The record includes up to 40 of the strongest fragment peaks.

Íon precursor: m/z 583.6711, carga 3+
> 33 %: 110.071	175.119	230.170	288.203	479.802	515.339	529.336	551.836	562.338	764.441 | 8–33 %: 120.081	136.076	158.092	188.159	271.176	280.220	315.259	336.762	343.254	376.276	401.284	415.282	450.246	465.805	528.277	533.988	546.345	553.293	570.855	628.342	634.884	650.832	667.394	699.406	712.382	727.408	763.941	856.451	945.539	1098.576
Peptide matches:
1. [TMT6plex]-K[TMT6plex]LEEVM[Oxidation]QELR | very high
Molecular formula: C70[13C]8H135N17[15N]2O23S
Matched intensity: 48%
Backbone bonds with an ion: 5 of 9
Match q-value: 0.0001
Order not shown by the fragments: K1-E3, M6-E8
Assigned peaks: 158.092 = y1-NH3; 175.119 = y1; 230.170 = cleaved tag; 271.176 = y2-NH3; 288.203 = y2; 415.282 = b3(2+); 479.802 = b4(2+); 528.277 = y4-NH3; 529.336 = b5(2+); 562.338 = p-CH4SO(3+); 628.342 = y5-CH4SO; 727.408 = y6-CH4SO; 856.451 = y7-CH4SO; 1098.576 = y9-CH4SO

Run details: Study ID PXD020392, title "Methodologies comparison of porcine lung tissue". The biological material was derived from Sus scrofa domesticus. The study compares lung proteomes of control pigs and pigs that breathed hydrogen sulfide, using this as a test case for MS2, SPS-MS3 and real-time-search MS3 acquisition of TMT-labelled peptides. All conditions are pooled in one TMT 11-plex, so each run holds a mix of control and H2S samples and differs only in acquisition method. Sample conditions: material: lung tissue; tmt mix: control and hydrogen sulfide inhalation lung samples; fraction: fraction 4. Proteins were subjected to digestion with trypsin. Spectra were acquired by HCD fragmentation; the instrument was Orbitrap Fusion Lumos.